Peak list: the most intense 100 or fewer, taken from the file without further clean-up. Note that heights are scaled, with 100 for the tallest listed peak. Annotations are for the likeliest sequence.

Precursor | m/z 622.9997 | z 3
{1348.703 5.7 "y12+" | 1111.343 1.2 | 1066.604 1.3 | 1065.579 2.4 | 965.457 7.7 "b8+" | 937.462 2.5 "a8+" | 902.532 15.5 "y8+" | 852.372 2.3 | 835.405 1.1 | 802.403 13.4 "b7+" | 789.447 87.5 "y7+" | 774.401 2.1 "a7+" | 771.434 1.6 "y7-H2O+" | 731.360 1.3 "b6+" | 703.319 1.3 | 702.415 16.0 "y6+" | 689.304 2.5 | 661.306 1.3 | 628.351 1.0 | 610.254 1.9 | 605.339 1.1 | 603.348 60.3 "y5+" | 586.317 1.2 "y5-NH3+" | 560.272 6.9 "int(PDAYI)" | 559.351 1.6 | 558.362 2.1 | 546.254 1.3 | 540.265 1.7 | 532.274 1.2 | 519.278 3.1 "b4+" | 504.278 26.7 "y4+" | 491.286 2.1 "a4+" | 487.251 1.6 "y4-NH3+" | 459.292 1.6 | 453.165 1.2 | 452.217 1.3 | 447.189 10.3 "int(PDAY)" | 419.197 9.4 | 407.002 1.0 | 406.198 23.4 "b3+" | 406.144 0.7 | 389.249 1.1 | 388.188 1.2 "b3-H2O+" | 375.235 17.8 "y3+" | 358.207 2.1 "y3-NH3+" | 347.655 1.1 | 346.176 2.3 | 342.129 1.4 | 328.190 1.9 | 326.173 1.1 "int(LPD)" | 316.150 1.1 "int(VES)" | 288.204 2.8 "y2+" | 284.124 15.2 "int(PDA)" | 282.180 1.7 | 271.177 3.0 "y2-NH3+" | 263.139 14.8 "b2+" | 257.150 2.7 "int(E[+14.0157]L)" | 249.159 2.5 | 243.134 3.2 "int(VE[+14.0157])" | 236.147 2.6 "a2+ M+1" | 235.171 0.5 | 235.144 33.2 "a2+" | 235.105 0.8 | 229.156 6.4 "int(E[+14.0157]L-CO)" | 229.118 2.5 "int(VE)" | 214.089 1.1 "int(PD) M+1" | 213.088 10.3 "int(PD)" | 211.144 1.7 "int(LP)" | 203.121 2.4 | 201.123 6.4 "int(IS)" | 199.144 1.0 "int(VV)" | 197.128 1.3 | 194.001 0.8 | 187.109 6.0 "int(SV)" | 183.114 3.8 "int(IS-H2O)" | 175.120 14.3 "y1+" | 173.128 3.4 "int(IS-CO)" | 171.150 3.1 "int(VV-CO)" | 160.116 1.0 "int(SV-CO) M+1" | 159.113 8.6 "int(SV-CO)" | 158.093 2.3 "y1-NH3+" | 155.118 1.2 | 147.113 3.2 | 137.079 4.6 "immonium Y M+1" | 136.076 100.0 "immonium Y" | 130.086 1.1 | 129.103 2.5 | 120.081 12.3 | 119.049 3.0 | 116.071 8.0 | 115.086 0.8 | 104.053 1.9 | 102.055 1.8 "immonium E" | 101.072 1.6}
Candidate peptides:
1) YVE[+14.0157]LPDAYISVVESLR: 90%
Mods: methylation on E3; Calculated mass: 1865.9775 Da; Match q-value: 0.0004; Source protein: CTP synthase (pyrG, P13242); Protein's organism: Bacillus subtilis; Measured neutral mass: 1865.977 Da

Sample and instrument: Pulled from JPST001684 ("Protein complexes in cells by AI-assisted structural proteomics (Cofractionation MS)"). organism=Bacillus subtilis subsp. subtilis str. 168. Conditions of this sample: strain: 168. Digested with trypsin. Data acquired on Q Exactive.